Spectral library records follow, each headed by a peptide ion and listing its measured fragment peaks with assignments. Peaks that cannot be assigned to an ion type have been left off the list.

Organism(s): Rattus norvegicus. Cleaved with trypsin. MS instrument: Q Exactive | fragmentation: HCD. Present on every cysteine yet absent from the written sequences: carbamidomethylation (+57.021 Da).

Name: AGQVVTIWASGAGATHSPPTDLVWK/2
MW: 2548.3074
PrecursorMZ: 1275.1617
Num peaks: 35
147.112 97 y1
159.091 91 Imm-W
257.124 494 b3
328.198 109 a4
333.191 552 y2
356.193 592 b4
432.258 307 y3
438.236 83 b5-NH3
455.260 262 b5
538.298 303 b6-H2O
545.346 218 y4
556.311 299 b6
651.381 394 b7-H2O
669.390 166 b7
837.455 108 b8-H2O
855.465 136 b8
858.472 85 y7
908.501 90 b9-H2O
955.522 999 y8
1042.555 355 y9
1179.596 164 y10
1180.625 81 b13-H2O
1266.632 107 parent-NH3++
1280.648 177 y11
1351.704 84 y12
1408.719 211 y13
1479.749 144 y14
1536.769 324 y15
1594.790 441 b17
1623.809 521 y16
1694.846 487 y17
1862.896 102 y18-H2O
1880.942 730 y18
1994.001 133 y19
2095.040 212 y20
Estimated probability: 99%